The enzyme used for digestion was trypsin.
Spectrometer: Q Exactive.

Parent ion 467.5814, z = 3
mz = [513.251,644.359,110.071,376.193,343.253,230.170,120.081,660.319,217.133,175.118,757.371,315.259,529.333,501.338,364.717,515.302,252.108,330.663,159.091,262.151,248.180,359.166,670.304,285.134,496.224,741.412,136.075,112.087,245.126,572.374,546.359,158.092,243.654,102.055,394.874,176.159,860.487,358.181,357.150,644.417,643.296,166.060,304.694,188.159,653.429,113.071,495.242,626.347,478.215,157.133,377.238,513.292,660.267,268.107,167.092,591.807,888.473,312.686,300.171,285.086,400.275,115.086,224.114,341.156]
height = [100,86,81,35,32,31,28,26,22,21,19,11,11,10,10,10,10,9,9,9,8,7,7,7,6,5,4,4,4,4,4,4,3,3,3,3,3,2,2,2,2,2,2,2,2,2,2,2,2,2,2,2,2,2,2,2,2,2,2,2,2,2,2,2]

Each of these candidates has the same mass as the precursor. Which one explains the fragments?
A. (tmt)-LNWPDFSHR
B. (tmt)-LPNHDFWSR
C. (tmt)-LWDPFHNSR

Selected: C, (tmt)-LWDPFHNSR.

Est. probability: 99%
Annotation: 110.071: immonium H, 112.087: immonium R-NH3, 120.081: immonium F, 158.092: y1-NH3, 159.091: immonium W, 175.118: y1, 224.114: int HN-CO, 230.170: intact tag, 245.126: y2-NH3, 252.108: int HN, 262.151: y2, 285.134: int FH, 315.259: a1, 330.663: y5++, 343.253: b1, 358.181: y3-H2O, 359.166: y3-NH3, 376.193: y3, 495.242: y4-H2O, 496.224: y4-NH3, 501.338: a2, 513.251: y4, 529.333: b2, 626.347: b3-H2O, 643.296: y5-NH3, 644.359: b3, 660.319: y5, 741.412: b4, 757.371: y6, 860.487: a5, 888.473: b5